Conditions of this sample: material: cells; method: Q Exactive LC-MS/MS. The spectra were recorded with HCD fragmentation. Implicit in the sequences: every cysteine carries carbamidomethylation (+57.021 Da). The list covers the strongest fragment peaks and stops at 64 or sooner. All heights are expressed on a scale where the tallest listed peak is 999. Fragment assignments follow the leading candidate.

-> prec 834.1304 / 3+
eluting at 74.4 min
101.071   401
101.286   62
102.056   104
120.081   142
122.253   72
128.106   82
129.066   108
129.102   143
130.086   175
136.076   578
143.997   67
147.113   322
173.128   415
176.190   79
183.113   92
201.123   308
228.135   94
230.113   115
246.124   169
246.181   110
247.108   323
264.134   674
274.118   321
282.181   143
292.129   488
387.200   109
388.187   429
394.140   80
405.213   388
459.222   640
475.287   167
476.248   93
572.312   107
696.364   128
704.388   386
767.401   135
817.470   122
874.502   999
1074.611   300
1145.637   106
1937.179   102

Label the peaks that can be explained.
y8 at 874.502, a2 at 264.134, b4-NH3 at 459.222, immonium Y at 136.076, b2 at 292.129, b3-NH3 at 388.187, int SL-CO at 173.128, a1 at 101.071, b3 at 405.213, y6 at 704.388, y1 at 147.113, b2-H2O at 274.118, int SL at 201.123, y10 at 1074.611, y1-NH3 at 130.086, y4 at 475.287, int ALP at 282.181, y1-H2O at 129.102, int PERAEL at 696.364, y7 at 817.470, int TQ at 230.113, y2 at 246.181, b3-H2O at 387.200, b5-NH3 at 572.312, y11 at 1145.637, immonium E at 102.056, int QV at 228.135, b4 at 476.248, int SL-H2O at 183.113

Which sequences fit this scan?
QYLALPERAELAASLGLTQTQVK
Probability: 0.99
Could also be: none in contention

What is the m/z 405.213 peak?
At m/z 405.213 the ion is b3, which denotes the first 3 residues (QYL), charge 1+.

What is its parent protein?
Homeobox protein DLX-1 (DLX1, P56177), residues 151 to 173; the same sequence is also encoded elsewhere (other genes: 3).

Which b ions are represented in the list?
b2, b3 and b4.

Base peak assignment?
The signal at m/z 874.502 corresponds to y8, namely the last 8 residues (GLTQTQVK), charge 1+.